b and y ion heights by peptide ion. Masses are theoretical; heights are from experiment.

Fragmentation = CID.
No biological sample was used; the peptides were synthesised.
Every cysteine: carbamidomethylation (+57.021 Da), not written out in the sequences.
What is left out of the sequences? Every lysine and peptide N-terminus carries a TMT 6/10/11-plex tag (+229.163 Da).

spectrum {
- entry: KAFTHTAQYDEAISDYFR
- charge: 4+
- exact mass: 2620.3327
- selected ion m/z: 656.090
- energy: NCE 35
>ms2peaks
382.234 (20) b6³⁺
400.701 (20) y6²⁺
405.913 (20) b7³⁺
448.599 (60) b8³⁺
453.794 (10) b4²⁺
485.251 (50) y3
502.954 (50) b9³⁺
522.324 (40) b5²⁺
541.296 (160) b10³⁺
572.848 (20) b6²⁺
584.310 (470) b11³⁺
587.428 (10) b1
600.278 (80) y4
608.366 (999) b7²⁺
639.786 (20) y10²⁺
645.684 (20) b13³⁺
672.395 (100) b8²⁺
674.695 (50) b14³⁺
687.310 (300) y5
703.815 (10) y11²⁺
713.037 (50) b15³⁺
753.927 (50) b9²⁺
767.391 (10) b16³⁺
800.394 (150) y6
811.441 (50) b10²⁺
816.414 (10) b17³⁺
871.431 (80) y7
875.962 (50) b11²⁺
911.480 (160) b12²⁺
1000.473 (40) y8
1115.500 (30) y9
1278.564 (20) y10
}

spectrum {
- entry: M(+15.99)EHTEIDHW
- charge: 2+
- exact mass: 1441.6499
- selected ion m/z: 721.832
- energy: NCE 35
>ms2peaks
342.156 (220) y2
372.681 (10) b4²⁺
377.206 (20) b1
437.202 (40) b5²⁺
457.183 (90) y3
493.744 (30) b6²⁺
506.248 (50) b2
551.258 (200) b7²⁺
570.267 (100) y4
619.787 (999) b8²⁺
643.307 (90) b3
699.310 (350) y5
744.355 (30) b4
800.357 (50) y6
873.397 (150) b5
937.416 (30) y7
986.481 (190) b6
1066.459 (20) y8
1101.508 (480) b7
1238.567 (20) b8
}

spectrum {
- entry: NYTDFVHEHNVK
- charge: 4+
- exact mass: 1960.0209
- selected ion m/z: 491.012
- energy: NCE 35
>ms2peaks
242.820 (30) y4³⁺
295.197 (150) y3²⁺
331.521 (150) y6³⁺
344.213 (110) b1
363.727 (60) y4²⁺
364.543 (140) y7³⁺
376.276 (999) y1
413.566 (559) y8³⁺
428.248 (190) y5²⁺
451.909 (120) y9³⁺
458.221 (160) b9³⁺
475.344 (370) y2
496.777 (649) y6²⁺
507.276 (230) b2
529.258 (240) b11³⁺
539.946 (40) y11³⁺
546.312 (290) y7²⁺
553.777 (120) b7²⁺
589.387 (110) y3
608.324 (70) b3
618.298 (120) b8²⁺
619.846 (330) y8²⁺
677.359 (539) y9²⁺
686.828 (490) b9²⁺
723.351 (450) b4
726.446 (80) y4
727.883 (70) y10²⁺
743.849 (260) b10²⁺
855.489 (20) y5
870.419 (150) b5
969.488 (60) b6
}

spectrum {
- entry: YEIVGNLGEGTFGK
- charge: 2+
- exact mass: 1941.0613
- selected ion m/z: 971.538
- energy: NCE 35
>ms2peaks
376.276 (80) y1
393.234 (170) b1
433.297 (190) y2
522.276 (859) b2
580.366 (200) y3
635.360 (50) b3
734.429 (739) b4
738.435 (599) y5
791.450 (220) b5
867.477 (140) y6
905.493 (450) b6
924.499 (749) y7
1018.577 (440) b7
1037.583 (300) y8
1075.599 (130) b8
1151.626 (210) y9
1204.641 (380) b9
1208.647 (999) y10
1261.663 (60) b10
1307.716 (579) y11
1362.710 (100) b11
1420.800 (290) y12
1509.779 (80) b12
1549.842 (190) y13
1566.800 (60) b13
}

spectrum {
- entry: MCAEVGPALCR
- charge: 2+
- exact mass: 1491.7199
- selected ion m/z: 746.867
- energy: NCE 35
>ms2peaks
335.150 (50) y2
361.211 (240) b1
448.234 (40) y3
486.750 (10) y9²⁺
519.271 (20) y4
521.241 (200) b2
592.278 (170) b3
616.324 (190) y5
673.345 (579) y6
721.321 (999) b4
772.413 (659) y7
820.389 (559) b5
877.411 (410) b6
901.456 (220) y8
972.493 (340) y9
974.464 (60) b7
1045.501 (320) b8
1132.524 (509) y10
1158.585 (160) b9
1318.615 (220) b10
}

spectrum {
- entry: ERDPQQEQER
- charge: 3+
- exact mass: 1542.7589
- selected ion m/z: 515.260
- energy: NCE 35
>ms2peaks
175.119 (130) y1
216.614 (20) y3²⁺
258.161 (110) b2²⁺
304.162 (30) y2
315.674 (999) b3²⁺
359.213 (70) b1
364.200 (20) b4²⁺
409.194 (10) y6²⁺
428.230 (60) b5²⁺
432.220 (140) y3
457.720 (70) y7²⁺
492.259 (140) b6²⁺
556.780 (220) b7²⁺
561.263 (70) y4
593.284 (40) y9²⁺
620.810 (190) b8²⁺
630.341 (80) b3
685.331 (539) b9²⁺
689.321 (130) y5
727.394 (10) b4
855.452 (30) b5
914.433 (500) y7
}

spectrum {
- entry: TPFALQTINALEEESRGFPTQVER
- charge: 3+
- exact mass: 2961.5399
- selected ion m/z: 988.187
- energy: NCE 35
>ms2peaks
331.218 (60) b1
531.289 (10) y4
575.339 (30) b3
588.810 (90) y10²⁺
646.376 (60) b4
653.331 (40) y11²⁺
717.852 (50) y12²⁺
729.389 (80) y6
759.460 (50) b5
782.374 (10) y13²⁺
838.916 (10) y14²⁺
874.434 (30) y15²⁺
876.457 (20) y7
887.519 (50) b6
931.456 (40) y16²⁺
933.479 (90) y8
1015.541 (50) b16²⁺
1038.521 (90) y18²⁺
1044.052 (20) b17²⁺
1101.651 (20) b8
1102.551 (90) y19²⁺
1117.586 (100) b18²⁺
1159.093 (130) y20²⁺
1166.113 (10) b19²⁺
1176.612 (20) y10
1194.611 (90) y21²⁺
1215.693 (20) b9
1216.637 (30) b20²⁺
1268.146 (50) y22²⁺
1280.666 (30) b21²⁺
1286.731 (30) b10
1316.672 (999) y23²⁺
1330.200 (10) b22²⁺
1394.721 (140) b23²⁺
1399.815 (10) b11
1528.857 (20) b12
1786.943 (10) b14
}

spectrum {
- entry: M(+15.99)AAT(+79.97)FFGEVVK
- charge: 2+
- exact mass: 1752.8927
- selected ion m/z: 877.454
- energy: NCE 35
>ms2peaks
376.276 (529) y1
377.206 (220) b1
448.243 (190) b2
454.276 (30) y6²⁺
475.344 (150) y2
519.280 (170) b3
527.810 (10) y7²⁺
574.413 (220) y3
618.317 (20) y8²⁺
653.836 (50) y9²⁺
689.354 (639) y10²⁺
700.294 (50) b4
703.455 (80) y4
760.477 (440) y5
847.362 (180) b5
907.545 (350) y6
994.431 (170) b6
1051.452 (50) b7
1054.613 (999) y7
1180.495 (110) b8
1235.627 (110) y8
1279.563 (160) b9
1306.665 (40) y9
1377.702 (140) y10
1378.632 (180) b10
}

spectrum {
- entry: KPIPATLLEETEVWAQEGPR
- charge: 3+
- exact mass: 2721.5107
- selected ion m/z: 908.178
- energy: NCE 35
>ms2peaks
272.172 (20) y2
329.193 (110) y3
342.744 (30) b2²⁺
399.286 (30) b3²⁺
458.236 (90) y4
471.743 (20) y8²⁺
483.331 (40) b5²⁺
533.855 (130) b6²⁺
586.294 (340) y5
587.428 (160) b1
590.397 (270) b7²⁺
646.939 (290) b8²⁺
657.331 (390) y6
684.481 (10) b2
711.460 (360) b9²⁺
715.831 (20) y12²⁺
772.373 (20) y13²⁺
775.982 (500) b10²⁺
797.565 (70) b3
826.505 (400) b11²⁺
828.915 (10) y14²⁺
843.411 (599) y7
879.439 (60) y15²⁺
891.027 (490) b12²⁺
894.618 (40) b4
914.957 (20) y16²⁺
940.561 (999) b13²⁺
942.479 (380) y8
963.484 (30) y17²⁺
965.655 (20) b5
1020.026 (70) y18²⁺
1033.601 (460) b14²⁺
1066.703 (20) b6
1069.119 (410) b15²⁺
1071.522 (140) y9
1133.148 (230) b16²⁺
1172.569 (150) y10
1179.786 (30) b7
1197.670 (410) b17²⁺
1226.180 (280) b18²⁺
1274.707 (40) b19²⁺
1292.871 (30) b8
1301.612 (100) y11
1421.913 (20) b9
1430.655 (80) y12
1543.739 (20) y13
1550.956 (30) b10
}

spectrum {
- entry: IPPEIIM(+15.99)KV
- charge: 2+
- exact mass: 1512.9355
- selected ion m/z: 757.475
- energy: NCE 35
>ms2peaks
343.254 (440) b1
440.307 (10) b2
475.344 (20) y2
537.360 (30) b3
586.352 (829) y8²⁺
622.380 (20) y3
666.402 (50) b4
698.936 (50) b8²⁺
735.464 (30) y4
779.486 (10) b5
848.548 (30) y5
892.570 (10) b6
977.590 (10) y6
1074.643 (30) y7
1171.696 (999) y8
}

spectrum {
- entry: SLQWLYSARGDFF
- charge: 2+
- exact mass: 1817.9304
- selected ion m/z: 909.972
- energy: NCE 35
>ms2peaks
317.202 (30) b1
430.286 (40) b2
558.345 (110) b3
641.304 (20) y5
667.875 (100) b9²⁺
696.385 (20) b10²⁺
712.341 (30) y6
744.424 (150) b4
753.899 (999) b11²⁺
799.373 (70) y7
827.433 (120) b12²⁺
857.508 (150) b5
962.437 (110) y8
1020.572 (110) b6
1075.521 (90) y9
1107.604 (40) b7
1178.641 (20) b8
1261.600 (120) y10
1389.659 (50) y11
1502.743 (40) y12
}

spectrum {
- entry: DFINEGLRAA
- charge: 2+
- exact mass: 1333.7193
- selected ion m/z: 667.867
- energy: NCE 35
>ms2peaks
244.153 (21) y5²⁺
317.193 (31) y3
345.197 (536) b1
422.238 (10) y8²⁺
430.277 (21) y4
487.299 (999) y5
492.266 (402) b2
587.825 (752) b8²⁺
605.350 (422) b3
616.341 (93) y6
623.343 (134) b9²⁺
719.393 (412) b4
730.384 (288) y7
843.468 (247) y8
848.435 (927) b5
905.457 (443) b6
990.537 (793) y9
1018.541 (268) b7
}